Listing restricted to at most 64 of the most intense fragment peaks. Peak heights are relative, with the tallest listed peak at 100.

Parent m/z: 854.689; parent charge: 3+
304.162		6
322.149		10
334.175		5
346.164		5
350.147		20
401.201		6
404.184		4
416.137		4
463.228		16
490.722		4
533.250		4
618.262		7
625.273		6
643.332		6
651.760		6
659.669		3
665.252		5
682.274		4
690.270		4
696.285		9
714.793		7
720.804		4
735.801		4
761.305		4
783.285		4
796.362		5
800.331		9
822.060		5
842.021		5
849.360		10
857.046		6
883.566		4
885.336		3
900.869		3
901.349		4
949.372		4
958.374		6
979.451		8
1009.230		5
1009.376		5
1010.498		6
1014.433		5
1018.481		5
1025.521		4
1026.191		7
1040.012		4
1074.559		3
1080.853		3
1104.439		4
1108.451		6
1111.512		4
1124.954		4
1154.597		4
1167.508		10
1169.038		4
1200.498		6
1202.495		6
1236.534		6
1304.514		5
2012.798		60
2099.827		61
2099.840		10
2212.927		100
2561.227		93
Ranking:
#1 YWLSPDEEDKC(+57.02)C(+57.02)PSYLDNDR, fairly confident
Share of listed intensity explained: 46%; Bonds covered: 8 of 19; Measured neutral mass: 2561.045 Da
Assigned peaks: 404.184 [y3], 979.451 [y8], 900.869 [y14²⁺], 958.374 [y15²⁺], 2012.798 [y16], 2099.827 [y17], 2212.927 [y18], 800.331 [y19³⁺], 350.147 [b2], 463.228 [b3], 949.372 [y15-H2O²⁺], 322.149 [a2]

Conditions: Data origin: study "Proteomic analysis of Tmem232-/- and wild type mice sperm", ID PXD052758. Taxon: Mus musculus. Experimental condition: material: sperm from caudal epididymis; time: 8 weeks old; multiplexed genotypes: Tmem232 knockout and wild type. The protease used was trypsin. The mass spectrometer was timsTOF Pro. Multiply charged fragments may be listed at their singly charged m/z, since the data were charge-deconvoluted.